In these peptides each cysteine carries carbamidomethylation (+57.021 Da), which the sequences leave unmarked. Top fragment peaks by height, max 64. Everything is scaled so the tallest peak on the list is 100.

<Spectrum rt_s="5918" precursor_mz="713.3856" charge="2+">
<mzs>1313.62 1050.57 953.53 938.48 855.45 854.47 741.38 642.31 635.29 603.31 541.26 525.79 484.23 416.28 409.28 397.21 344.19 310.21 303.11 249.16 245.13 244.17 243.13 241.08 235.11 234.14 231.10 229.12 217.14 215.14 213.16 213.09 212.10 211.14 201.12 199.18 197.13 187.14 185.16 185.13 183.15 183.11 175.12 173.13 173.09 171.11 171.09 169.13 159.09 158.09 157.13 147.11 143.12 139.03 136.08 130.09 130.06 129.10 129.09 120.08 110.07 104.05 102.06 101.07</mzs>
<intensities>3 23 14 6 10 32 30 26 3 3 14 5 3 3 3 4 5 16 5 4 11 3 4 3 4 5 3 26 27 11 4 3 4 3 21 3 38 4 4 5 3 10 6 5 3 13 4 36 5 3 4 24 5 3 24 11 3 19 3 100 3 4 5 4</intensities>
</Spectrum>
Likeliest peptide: LDFPVIVTGSYSK [high, 99%]
Molecular formula: C67H104N14O20
Theoretical neutral mass: 1424.7551 Da
Explained intensity: 75%
Cleavages seen: 11 of 12
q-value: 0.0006
Observed mass: 1424.757 Da
Order not fixed by the main ion series: L1-D2
Assigned peaks:
- 120.08: imm F
- 197.13: internal-PV
- 169.13: internal-PV-CO
- 854.47: y8
- 741.38: y7
- 217.14: internal-FP-CO
- 229.12: b2
- 642.31: y6
- 147.11: y1
- 136.08: imm Y
- 1050.57: y10
- 201.12: a2
- 129.10: y1-H2O
- 310.21: internal-PVI
- 541.26: y5
- 953.53: y9
- 245.13: internal-FP
- 130.09: y1-NH3
- 234.14: y2
- 525.79: y10^2
- 344.19: internal-FPV
- 213.16: internal-VI
- 397.21: y3
- 185.16: internal-VI-CO
- 484.23: y4
- 409.28: internal-PVIV

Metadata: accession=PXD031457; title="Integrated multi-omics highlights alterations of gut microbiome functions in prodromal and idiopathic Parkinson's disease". Sample details: organism: human gut metagenome; material: feces. Digestion protease: trypsin. The experiment used Q Exactive HF as its mass spectrometer.